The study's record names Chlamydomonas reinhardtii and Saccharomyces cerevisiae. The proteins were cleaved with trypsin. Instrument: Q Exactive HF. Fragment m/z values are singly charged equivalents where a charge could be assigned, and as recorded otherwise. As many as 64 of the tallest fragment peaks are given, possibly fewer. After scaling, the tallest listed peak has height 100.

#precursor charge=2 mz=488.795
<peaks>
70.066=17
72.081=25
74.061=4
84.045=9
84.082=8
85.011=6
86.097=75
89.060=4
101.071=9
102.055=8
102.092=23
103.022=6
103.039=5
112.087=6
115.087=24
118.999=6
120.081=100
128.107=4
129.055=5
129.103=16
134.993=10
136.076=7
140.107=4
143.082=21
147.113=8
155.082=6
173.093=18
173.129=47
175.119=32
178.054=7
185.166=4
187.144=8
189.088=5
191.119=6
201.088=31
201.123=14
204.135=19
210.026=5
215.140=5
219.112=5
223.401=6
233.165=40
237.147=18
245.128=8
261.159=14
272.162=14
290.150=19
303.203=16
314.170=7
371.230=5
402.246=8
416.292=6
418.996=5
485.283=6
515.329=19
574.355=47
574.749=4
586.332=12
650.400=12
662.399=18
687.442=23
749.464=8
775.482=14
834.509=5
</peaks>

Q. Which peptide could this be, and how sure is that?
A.
1) AAFISALVGK, 99%

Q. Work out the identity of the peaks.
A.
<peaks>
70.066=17 unassigned
72.081=25 immonium V
74.061=4 unassigned
84.045=9 unassigned
84.082=8 immonium K-NH3
85.011=6 unassigned
86.097=75 immonium L/I
89.060=4 unassigned
101.071=9 unassigned
102.055=8 unassigned
102.092=23 unassigned
103.022=6 unassigned
103.039=5 unassigned
112.087=6 unassigned
115.087=24 a2
118.999=6 unassigned
120.081=100 immonium F
128.107=4 unassigned
129.055=5 unassigned
129.103=16 y1-H2O
134.993=10 unassigned
136.076=7 unassigned
140.107=4 unassigned
143.082=21 b2
147.113=8 y1
155.082=6 unassigned
173.093=18 unassigned
173.129=47 int IS-CO
175.119=32 unassigned
178.054=7 unassigned
185.166=4 unassigned
187.144=8 unassigned
189.088=5 unassigned
191.119=6 int AF-CO
201.088=31 unassigned
201.123=14 int IS
204.135=19 y2
210.026=5 unassigned
215.140=5 unassigned
219.112=5 int AF
223.401=6 unassigned
233.165=40 int FI-CO
237.147=18 unassigned
245.128=8 unassigned
261.159=14 int FI
272.162=14 int ISA
290.150=19 b3
303.203=16 y3
314.170=7 unassigned
371.230=5 int SALV
402.246=8 unassigned
416.292=6 y4
418.996=5 unassigned
485.283=6 unassigned
515.329=19 unassigned
574.355=47 y6
574.749=4 unassigned
586.332=12 unassigned
650.400=12 unassigned
662.399=18 unassigned
687.442=23 y7
749.464=8 unassigned
775.482=14 unassigned
834.509=5 y8
</peaks>

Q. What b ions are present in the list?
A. b2 and b3.